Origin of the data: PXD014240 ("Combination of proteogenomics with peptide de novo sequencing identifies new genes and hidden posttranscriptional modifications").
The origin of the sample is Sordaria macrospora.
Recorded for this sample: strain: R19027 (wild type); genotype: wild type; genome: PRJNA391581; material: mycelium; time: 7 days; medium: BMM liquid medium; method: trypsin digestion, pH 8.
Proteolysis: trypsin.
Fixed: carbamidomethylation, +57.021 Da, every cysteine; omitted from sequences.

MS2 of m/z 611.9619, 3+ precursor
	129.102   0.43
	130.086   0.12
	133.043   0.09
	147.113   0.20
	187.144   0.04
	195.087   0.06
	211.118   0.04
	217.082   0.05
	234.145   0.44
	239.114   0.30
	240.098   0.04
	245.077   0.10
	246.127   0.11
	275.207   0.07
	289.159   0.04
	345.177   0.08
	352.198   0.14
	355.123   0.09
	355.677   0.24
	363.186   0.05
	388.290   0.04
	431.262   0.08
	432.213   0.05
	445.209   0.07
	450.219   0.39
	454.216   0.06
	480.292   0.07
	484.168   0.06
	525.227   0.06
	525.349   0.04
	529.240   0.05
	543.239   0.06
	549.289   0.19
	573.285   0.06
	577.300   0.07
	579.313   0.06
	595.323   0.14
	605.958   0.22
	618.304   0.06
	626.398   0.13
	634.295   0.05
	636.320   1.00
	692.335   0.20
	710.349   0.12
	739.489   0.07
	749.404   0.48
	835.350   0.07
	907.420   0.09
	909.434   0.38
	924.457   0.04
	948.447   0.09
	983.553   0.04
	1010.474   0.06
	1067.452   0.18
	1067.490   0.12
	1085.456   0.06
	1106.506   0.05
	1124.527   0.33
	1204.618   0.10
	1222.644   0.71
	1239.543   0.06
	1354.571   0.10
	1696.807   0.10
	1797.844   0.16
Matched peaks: y(1)+ at 147.113 | y(2)+ at 234.145 | y(3)+ at 363.186 | y(4)+ at 450.219 | y(5)+ at 549.289 | y(6)+ at 636.320 | y(7)+ at 749.404 | y(8)+ at 909.434 | y(9)+ at 1010.474 | y(10)+ at 1067.490 | y(11)+ at 1124.527 | y(12)+ at 1239.543 | y(13)+ at 1354.571 | y(16)+ at 1696.807 | b(2)+ at 239.114 | b(3)+ at 352.198 | b(4)+ at 480.292 | b(5)+ at 595.323 | b(6)+ at 710.349 | b(6)++ at 355.677 | b(10)+ at 1085.456 | b(10)++ at 543.239 | y(1)-H2O+ at 129.102 | y(1)-NH3+ at 130.086 | y(3)-H2O+ at 345.177 | y(4)-H2O+ at 432.213 | y(6)-H2O+ at 618.304 | y(11)-H2O+ at 1106.506 | b(5)-H2O++ at 289.159 | b(6)-H2O+ at 692.335 | b(9)-H2O+ at 907.420 | b(9)-H2O++ at 454.216 | b(10)-H2O+ at 1067.452 | b(12)-H2O++ at 634.295 | a(2)+ at 211.118 | precursor-H2O+++ at 605.958 | internal SE at 217.082 | imm. C(cam) at 133.043
Sequence: HTLKDN[Deamidated]GGTCISVSESK
Reliability: very high
Competing matches: none found
PTMs: deamidation on N6; Chemical formula: C74H124N22O30S; Calculated mass: 1832.8574 Da; Precursor error: +3.5 ppm; Share of listed intensity explained: 73%; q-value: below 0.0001; Protein match: Pyrroloquinoline quinone-dependent pyranose dehydrogenase beta-propeller domain-containing protein (SMACR_09305, A0A8S8ZWW0); Organism: Sordaria macrospora